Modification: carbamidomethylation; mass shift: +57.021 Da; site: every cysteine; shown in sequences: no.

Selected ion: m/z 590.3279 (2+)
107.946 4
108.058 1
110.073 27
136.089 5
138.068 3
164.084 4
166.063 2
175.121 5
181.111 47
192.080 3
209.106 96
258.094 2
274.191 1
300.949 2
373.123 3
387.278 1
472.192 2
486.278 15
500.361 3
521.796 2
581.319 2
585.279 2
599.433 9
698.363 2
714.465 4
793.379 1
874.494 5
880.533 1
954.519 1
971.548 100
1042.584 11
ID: HAPCDVLIVR (confidence 99%)
Modified residues: only the fixed ones; Formula: C51H86N16O14S; Precursor mass error: +15.4 ppm; Share of listed intensity explained: 93%; Backbone bonds with an ion: 9 of 9; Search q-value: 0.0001
Peak assignments: 110.073 imm(H), 175.121 y1, 181.111 a2, 209.106 b2, 258.094 int(PC), 274.191 y2, 373.123 int(PCD), 387.278 y3, 472.192 int(PCDV), 486.278 y8^2+, 500.361 y4, 521.796 y9^2+, 581.319 precursor-18^2+, 585.279 int(PCDVL), 599.433 y5, 698.363 int(PCDVLI), 714.465 y6, 793.379 b7, 874.494 y7, 954.519 y8-17, 971.548 y8, 1042.584 y9

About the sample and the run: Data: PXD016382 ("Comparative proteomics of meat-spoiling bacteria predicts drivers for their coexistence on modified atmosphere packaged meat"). Recorded for this sample: material: bacterial cells; medium: meat simulation medium; time: exponential growth phase. Enzyme used for proteolysis: trypsin. Instrument used: Q Exactive HF-X. Fragmentation used: HCD.